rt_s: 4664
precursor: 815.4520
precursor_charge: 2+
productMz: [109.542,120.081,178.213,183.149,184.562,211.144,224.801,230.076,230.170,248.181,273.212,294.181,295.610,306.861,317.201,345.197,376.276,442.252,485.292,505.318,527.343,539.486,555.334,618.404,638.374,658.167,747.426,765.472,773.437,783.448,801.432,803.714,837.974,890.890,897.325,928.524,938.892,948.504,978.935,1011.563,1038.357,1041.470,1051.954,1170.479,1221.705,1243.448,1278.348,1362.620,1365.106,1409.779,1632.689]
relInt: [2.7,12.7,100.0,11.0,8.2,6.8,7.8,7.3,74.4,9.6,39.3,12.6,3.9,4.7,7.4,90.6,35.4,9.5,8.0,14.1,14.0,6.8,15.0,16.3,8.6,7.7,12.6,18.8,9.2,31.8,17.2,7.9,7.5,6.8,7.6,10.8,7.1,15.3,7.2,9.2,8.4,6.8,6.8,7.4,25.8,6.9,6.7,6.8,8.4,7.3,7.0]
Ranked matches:
- [TMT6plex]-DPLM[Oxidation]YFIEK[TMT6plex], probability 0.99
Modified residues: a TMT 6/10/11-plex tag on the N-terminus, oxidation on M4 and a TMT 6/10/11-plex tag on K9
Formula: C71[13C]8H122N12[15N]2O20S
Monoisotopic mass: 1628.8890 Da
Mass error: +0.3 ppm
Bonds covered: 7 of 8
From protein: Myomesin 2 (Myom2, Q14BI5)
Protein positions: 540-548
Organism: Mus musculus
Order taken from the database: M4-Y5
Assigned peaks: 345.197 -> b1; 230.170 -> tag ion; 376.276 -> y1; 783.448 -> prec-CH4SO^2; 1221.705 -> y8-CH4SO; 765.472 -> y4; 801.432 -> b5-CH4SO; 618.404 -> y3; 948.504 -> b6-CH4SO; 555.334 -> b3; 505.318 -> y2; 527.343 -> a3; 120.081 -> imm(F); 442.252 -> b2; 638.374 -> b4-CH4SO; 317.201 -> a1

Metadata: The sample was obtained from Mus musculus. The study asks what unique and redundant roles obscurin and its homolog Obsl1 play in skeletal muscle, using obscurin knockout, muscle-specific Obsl1 knockout and double knockout mice. Tibialis anterior and soleus muscle proteomes were compared between control and knockout genotypes using isobaric labelling with all genotypes multiplexed in one set per muscle. Experimental condition: run type: fraction series; material: tibialis anterior muscle. The proteins had been digested by trypsin. Instrument: LTQ Orbitrap Elite, HCD.